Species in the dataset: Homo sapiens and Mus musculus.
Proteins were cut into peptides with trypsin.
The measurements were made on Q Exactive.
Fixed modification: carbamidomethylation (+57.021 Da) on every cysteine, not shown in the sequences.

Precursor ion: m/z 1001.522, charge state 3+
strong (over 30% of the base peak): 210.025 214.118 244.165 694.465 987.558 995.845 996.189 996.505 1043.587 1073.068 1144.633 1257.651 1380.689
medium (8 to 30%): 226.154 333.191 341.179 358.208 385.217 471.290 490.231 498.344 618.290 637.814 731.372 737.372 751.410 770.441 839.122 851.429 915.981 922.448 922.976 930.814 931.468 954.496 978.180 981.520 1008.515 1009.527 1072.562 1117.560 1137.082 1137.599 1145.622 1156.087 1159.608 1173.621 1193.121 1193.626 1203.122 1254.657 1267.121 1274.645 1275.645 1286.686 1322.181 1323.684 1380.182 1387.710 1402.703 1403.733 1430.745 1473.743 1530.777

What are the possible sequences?
AAAFEQLQKWKEVAQDCTKAVELNPK - 99%

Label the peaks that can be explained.
b3	214.118
y2-18	226.154
y2	244.165
y3-17	341.179
y3	358.208
y4	471.290
b5	490.231
b6	618.290
y11(2+)	637.814
b7	731.372
y13(2+)	737.372
y7	770.441
y15(2+)	851.429
precursor-17(3+)	995.845
y17(2+)	1008.515
y18(2+)	1072.562
y18(2+) isotope	1073.068
y10	1159.608
b10	1173.621
y20(2+)	1193.121
y20(2+) isotope	1193.626
b22-18(2+)	1257.651
y11	1274.645
y11 isotope	1275.645
b24(2+)	1380.182
b24(2+) isotope	1380.689
y12	1402.703
b12	1430.745
y13	1473.743

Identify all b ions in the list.
b3, b5, b6, b7, b10, b12 and b24.

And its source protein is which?
Mitochondrial import receptor subunit TOM70 (TOMM70, O94826, Homo sapiens), residues 160 to 185 (not unique: other genes encoding it, 2).

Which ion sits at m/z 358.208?
The annotation at m/z 358.208 is y3, which stands for the last 3 residues (NPK), charge 1+.

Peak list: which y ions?
y2, y3, y4, y7, y10, y11, y12, y13, y15, y17, y18 and y20.